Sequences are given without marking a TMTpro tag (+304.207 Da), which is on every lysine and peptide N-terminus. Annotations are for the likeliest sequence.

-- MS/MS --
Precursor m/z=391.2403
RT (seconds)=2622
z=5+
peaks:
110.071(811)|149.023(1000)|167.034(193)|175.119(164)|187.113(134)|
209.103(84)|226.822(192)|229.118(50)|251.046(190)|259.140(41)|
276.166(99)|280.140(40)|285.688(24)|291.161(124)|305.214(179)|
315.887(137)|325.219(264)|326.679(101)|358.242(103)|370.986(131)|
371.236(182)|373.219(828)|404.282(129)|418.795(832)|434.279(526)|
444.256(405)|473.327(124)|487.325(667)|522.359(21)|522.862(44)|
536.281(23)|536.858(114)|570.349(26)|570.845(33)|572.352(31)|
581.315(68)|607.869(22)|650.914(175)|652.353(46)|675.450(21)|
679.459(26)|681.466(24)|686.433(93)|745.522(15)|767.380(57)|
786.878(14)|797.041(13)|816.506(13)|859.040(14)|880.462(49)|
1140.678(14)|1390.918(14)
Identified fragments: 418.795 is b2++; 373.219 is y3; 110.071 is imm. H; 487.325 is b3++; 434.279 is b6+++; 444.256 is y4; 325.219 is b3+++; 305.214 is intact tag; 650.914 is b6++; 175.119 is y1; 187.113 is y3++; 404.282 is b1; 291.161 is y5++; 536.858 is b4++; 358.242 is b4+++; 326.679 is y6++; 276.166 is y2; 686.433 is b7++; 209.103 is internal-AH; 581.315 is y5; 767.380 is y7; 229.118 is internal-LD; 880.462 is y8; 652.353 is y6; 259.140 is y2-NH3; 280.140 is internal-AHA
Best match: VKHVLDAHAPTR
Estimated probability: 0.99
Elemental formula: C75[13C]14H148N22[15N]4O22
Monoisotopic mass: 1951.1613 Da
Error: +2.0 ppm
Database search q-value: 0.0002
Protein: Conserved Two-component response regulator (Bd3451, Q6MHT7)
Residues: 112-123
Protein's organism: Bdellovibrio bacteriovorus
Order not fixed by the main ion series: none

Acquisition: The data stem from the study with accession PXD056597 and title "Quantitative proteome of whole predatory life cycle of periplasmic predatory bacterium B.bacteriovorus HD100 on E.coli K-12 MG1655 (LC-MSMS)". Sample source (organism): Bdellovibrio bacteriovorus HD100. Conditions of this sample: strain: HD100 and K-12 MG1655; material: cell pellet; genotype: wild type; medium: Ca/HEPES buffer. Protease for the digest: trypsin. Mass spectrometer used: Orbitrap Fusion Lumos.